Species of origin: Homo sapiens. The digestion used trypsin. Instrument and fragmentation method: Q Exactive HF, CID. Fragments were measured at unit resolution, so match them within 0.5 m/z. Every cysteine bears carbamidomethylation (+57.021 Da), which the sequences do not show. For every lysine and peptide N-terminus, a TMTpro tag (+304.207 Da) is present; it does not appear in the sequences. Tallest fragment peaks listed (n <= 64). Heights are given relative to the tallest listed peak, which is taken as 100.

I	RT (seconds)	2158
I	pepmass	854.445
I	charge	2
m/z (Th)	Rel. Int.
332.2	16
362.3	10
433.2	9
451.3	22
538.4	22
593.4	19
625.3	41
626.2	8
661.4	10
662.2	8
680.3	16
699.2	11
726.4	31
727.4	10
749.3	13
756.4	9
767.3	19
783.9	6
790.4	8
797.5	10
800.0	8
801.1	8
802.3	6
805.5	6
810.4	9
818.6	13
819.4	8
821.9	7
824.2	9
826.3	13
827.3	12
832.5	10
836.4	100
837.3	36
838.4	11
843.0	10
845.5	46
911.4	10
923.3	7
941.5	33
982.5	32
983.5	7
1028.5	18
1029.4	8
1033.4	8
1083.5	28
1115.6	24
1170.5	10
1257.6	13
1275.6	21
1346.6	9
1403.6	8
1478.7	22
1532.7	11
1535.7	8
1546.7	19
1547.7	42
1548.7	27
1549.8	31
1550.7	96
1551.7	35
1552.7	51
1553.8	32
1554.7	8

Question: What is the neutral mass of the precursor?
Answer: It is 1706.875 Da, since (m/z − 1.00728) × 2 gives that value.

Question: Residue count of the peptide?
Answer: It contains 12 residues.

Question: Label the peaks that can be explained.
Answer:
451.3 → y1 +K
538.4 → y2 +S
625.3 → y3 +S
726.4 → y4 +T
797.5 → y5 +A
941.5 → y7 +SG
1028.5 → y8 +S
1115.6 → y9 +S
1275.6 → y10 +C
1346.6 → y11 +A
362.3 → b1 +G
433.2 → b2 +A
593.4 → b3 +C
680.3 → b4 +S
767.3 → b5 +S
911.4 → b7 +SG
982.5 → b8 +A
1083.5 → b9 +T
1170.5 → b10 +S
1257.6 → b11 +S
749.3 → b5-H2O
836.4 → b6-H2O
845.5 → parent-H2O²⁺
626.2 → y3 13C
727.4 → y4 13C
837.3 → b6-H2O 13C
983.5 → b8 13C
1029.4 → y8 13C

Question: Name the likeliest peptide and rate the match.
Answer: GACSSSGATSSK
Confidence: 0.99

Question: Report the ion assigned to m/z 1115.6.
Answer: What appears at m/z 1115.6 is y9, namely the last 9 residues (SSSGATSSK), charge 1+.